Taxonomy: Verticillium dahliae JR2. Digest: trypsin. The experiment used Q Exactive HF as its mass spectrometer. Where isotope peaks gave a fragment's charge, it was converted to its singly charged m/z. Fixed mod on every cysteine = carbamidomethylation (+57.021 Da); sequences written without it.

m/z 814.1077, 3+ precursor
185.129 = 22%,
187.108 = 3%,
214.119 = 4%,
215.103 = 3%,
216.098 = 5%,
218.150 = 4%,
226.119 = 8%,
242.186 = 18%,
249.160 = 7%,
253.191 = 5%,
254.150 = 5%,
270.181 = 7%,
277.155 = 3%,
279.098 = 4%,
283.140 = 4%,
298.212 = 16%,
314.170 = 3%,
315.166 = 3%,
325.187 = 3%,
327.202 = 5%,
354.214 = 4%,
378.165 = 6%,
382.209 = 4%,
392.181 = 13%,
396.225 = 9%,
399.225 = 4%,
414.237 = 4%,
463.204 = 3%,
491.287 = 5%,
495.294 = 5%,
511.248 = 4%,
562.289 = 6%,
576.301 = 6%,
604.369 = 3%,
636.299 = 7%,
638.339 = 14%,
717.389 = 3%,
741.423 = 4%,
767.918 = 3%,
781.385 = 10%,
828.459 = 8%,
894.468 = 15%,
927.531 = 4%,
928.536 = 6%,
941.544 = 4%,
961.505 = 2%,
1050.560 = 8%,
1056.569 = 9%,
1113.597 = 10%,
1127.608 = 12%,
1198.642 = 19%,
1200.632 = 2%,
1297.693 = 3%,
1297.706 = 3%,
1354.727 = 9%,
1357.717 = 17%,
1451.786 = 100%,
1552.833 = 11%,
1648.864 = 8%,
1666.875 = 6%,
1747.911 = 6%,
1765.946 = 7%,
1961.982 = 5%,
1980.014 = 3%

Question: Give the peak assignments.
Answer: 218.15 = y2 +AK, 491.29 = y5 +SSV, 604.37 = y6 +I, 741.42 = y7 +H, 828.46 = y8 +S, 941.54 = y9 +L, 1056.57 = y10 +D, 1127.61 = y11 +A, 1198.64 = y12 +A, 1297.71 = y13 +V, 1354.73 = y14 +G, 1451.79 = y15 +P, 1552.83 = y16 +T, 1666.88 = y17 +N, 1765.95 = y18 +V, 185.13 = b2 +LA, 298.21 = b3 +L, 576.30 = b5 +YD, 717.39 = y15-H2O++, 767.92 = y16-H2O++, 1648.86 = y17-H2O, 187.11 = int SV, 214.12 = int VN, 215.10 = int DV, 216.10 = int NT, 249.16 = int LY-CO, 254.15 = int PGV, 277.16 = int LY, 279.10 = int YD, 314.17 = int DVV, 315.17 = int VNT, 325.19 = int PGVA, 378.17 = int YDV, 392.18 = int LYD, 396.23 = int PGVAA, 414.24 = int VVNT, 511.25 = int PGVAAD

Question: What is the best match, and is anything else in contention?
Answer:
#1 LALYDVVNTPGVAADLSHISSVAK: 99%

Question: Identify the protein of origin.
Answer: Malate dehydrogenase (VDGE_06317, A0A444RRG8), residues 88 to 111; it is shared, with other genes numbering 1.

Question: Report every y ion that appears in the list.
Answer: y2, y5, y6, y7, y8, y9, y10, y11, y12, y13, y14, y15, y16, y17 and y18.

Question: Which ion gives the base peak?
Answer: m/z 1451.786 represents y15, namely the last 15 residues (PGVAADLSHISSVAK), charge 1+.

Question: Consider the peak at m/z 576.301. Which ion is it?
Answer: The ion b5 accounts for m/z 576.301: the first 5 residues (LALYD), charge 1+.